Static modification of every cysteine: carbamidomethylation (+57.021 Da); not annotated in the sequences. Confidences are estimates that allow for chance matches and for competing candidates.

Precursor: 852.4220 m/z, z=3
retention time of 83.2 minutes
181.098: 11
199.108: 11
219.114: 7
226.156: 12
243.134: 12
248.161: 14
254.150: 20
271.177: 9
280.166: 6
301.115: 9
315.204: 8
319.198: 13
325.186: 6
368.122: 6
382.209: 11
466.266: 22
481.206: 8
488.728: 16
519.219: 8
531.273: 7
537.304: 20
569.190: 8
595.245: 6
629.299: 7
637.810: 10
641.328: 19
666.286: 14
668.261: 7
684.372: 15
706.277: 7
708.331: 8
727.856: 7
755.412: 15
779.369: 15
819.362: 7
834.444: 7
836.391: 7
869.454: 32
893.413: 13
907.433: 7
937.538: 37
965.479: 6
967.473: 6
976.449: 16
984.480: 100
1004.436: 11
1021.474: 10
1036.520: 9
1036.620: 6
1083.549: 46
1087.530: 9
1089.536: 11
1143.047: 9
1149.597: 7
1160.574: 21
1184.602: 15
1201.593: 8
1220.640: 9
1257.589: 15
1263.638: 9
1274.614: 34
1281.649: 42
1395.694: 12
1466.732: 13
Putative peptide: GPVQNLDDHLANPTVN[Deamidated]NAFAFATK (0.95)
Mods: deamidation on N16
Chemical formula: C113H171N31O37
Theoretical neutral mass: 2554.2452 Da
Mass error: -0.4 ppm
Share of listed intensity explained: 71%
Bonds covered: 16 of 23
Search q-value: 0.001
Residues whose order the peaks leave open: G1-V3, N5-H9, T23-K24
Annotated peaks: 248.161 [y2], 319.198 [y3], 466.266 [y4], 537.304 [y5], 684.372 [y6], 755.412 [y7], 869.454 [y8], 984.480 [y9], 1083.549 [y10], 1184.602 [y11], 1281.649 [y12], 641.328 [y12(2+)], 1395.694 [y13], 1466.732 [y14], 1087.530 [y20(2+)], 254.150 [b3], 382.209 [b4], 976.449 [b9], 488.728 [b9(2+)], 1089.536 [b10], 1160.574 [b11], 1274.614 [b12], 637.810 [b12(2+)], 1263.638 [y12-H2O], 1143.047 [y21-NH3(2+)], 1257.589 [b12-NH3], 629.299 [b12-NH3(2+)], 727.856 [b14-H2O(2+)], 226.156 [a3], 181.098 [PT-H2O internal], 199.108 [PT internal], 219.114 [AF internal], 301.115 [N[Deamidated]NA internal], 325.186 [PVQ internal], 368.122 [DDH internal], 481.206 [LDDH internal]

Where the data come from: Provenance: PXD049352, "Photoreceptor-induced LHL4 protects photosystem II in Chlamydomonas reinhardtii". Source organism: Chlamydomonas reinhardtii. Proteins were cut into peptides with trypsin. MS instrument: Orbitrap Exploris 480.